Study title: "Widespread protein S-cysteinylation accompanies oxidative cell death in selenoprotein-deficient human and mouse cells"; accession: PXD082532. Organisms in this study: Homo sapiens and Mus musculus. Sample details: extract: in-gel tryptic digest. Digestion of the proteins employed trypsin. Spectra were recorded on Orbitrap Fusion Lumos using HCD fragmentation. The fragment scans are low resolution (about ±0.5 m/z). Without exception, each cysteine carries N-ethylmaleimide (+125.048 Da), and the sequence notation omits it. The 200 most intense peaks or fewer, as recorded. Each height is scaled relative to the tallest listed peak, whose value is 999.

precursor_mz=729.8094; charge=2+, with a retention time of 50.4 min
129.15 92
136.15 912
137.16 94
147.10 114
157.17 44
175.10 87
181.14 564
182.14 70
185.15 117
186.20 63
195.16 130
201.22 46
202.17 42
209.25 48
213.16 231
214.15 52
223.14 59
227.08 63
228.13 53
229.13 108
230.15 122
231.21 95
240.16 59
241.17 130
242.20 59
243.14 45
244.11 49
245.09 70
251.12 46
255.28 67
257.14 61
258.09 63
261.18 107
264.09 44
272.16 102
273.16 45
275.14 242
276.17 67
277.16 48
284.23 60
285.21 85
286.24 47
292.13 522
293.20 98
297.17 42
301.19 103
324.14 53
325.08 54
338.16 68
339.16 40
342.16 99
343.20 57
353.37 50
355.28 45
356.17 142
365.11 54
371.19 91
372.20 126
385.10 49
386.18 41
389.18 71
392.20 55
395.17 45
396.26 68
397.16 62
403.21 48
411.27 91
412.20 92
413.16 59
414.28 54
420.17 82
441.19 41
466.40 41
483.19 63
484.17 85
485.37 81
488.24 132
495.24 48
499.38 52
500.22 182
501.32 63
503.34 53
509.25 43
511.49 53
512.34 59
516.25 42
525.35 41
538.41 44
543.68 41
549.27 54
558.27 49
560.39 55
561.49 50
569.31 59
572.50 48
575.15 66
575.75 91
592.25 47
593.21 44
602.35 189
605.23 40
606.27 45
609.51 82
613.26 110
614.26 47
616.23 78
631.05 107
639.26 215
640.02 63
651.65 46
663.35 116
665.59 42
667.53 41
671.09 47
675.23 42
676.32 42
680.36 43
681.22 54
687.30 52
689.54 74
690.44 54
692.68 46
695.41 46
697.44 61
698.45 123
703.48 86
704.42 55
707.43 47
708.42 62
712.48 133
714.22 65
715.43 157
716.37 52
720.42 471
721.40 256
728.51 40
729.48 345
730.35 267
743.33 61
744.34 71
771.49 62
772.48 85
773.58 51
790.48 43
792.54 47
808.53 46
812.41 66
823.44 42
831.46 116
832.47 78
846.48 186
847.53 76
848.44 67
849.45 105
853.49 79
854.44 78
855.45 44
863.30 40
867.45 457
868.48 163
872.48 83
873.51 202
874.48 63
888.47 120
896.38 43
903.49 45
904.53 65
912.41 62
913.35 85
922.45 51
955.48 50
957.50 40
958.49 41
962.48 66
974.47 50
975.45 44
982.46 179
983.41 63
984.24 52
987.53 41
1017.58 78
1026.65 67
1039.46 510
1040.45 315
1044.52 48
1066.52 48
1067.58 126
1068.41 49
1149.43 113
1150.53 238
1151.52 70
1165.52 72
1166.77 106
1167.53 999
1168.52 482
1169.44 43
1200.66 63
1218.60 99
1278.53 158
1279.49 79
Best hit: YQQGDFGYCPR [0.99]
PTMs: only the fixed ones | Formula: C65H87N17O20S | Monoisotopic mass: 1457.6034 Da | Error: +0.6 ppm | Matched intensity: 30% | Bond coverage: 9 of 10 | Precursor neutral mass: 1457.604 Da | Residues the ladder does not order: Y1-Q2
Peak annotations:
y1: 175.10
y2: 272.16
y3: 500.22
y4: 663.35
y5: 720.42
y6: 867.45
y7: 982.46
y8: 1039.46
y9: 1167.53
b2: 292.13
b3: 420.17
b5: 592.25
y1-H2O: 157.17
y9-NH3: 1150.53
y10-NH3: 1278.53
b2-NH3: 275.14
b3-NH3: 403.21
a3: 392.20
y3 M+1: 501.32
y5 M+1: 721.40
y6 M+1: 868.48
y7 M+1: 983.41
y8 M+1: 1040.45
y9-NH3 M+1: 1151.52
y9 M+1: 1168.52
y10-NH3 M+1: 1279.49